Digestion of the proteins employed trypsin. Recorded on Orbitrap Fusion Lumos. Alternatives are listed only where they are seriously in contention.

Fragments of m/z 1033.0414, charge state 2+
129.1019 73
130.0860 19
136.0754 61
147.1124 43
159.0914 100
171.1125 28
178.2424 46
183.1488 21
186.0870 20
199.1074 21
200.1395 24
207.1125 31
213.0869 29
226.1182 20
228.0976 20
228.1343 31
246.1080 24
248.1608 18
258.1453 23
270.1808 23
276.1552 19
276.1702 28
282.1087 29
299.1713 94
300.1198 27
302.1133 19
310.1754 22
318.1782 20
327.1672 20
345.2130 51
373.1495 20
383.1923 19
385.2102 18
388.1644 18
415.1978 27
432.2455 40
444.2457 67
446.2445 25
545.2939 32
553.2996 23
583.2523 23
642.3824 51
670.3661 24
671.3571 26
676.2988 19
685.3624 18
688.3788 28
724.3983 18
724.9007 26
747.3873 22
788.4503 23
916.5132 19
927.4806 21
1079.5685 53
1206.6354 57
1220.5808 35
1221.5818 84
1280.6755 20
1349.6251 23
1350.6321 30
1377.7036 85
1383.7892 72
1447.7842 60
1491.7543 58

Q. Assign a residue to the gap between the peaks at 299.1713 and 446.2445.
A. Peak-to-peak difference 147.0732; matches phenylalanine (F), residue mass 147.0684.

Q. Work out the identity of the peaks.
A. 299.1713 -> b3+, 1377.7036 -> y12+, 129.1019 -> y1-H2O+, 1491.7543 -> y13+, 642.3824 -> y6+, 345.2130 -> y3+, 147.1124 -> y1+, 432.2455 -> y4+, 688.3788 -> b6+, 171.1125 -> b2+, 671.3571 -> b6-NH3+, 446.2445 -> b4+, 670.3661 -> b6-H2O+, 130.0860 -> y1-NH3+, 248.1608 -> y2+

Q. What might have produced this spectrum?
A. IGQFKNPFTFENPISPTK 99%
Probable co-eluting peptide: IDWANIEPTYNAETPAEK [z=2] - 276.1552 -> y2+, 415.1978 -> b3+, 444.2457 -> y4+, 545.2939 -> y5+, 1220.5808 -> y11+, 1349.6251 -> y12+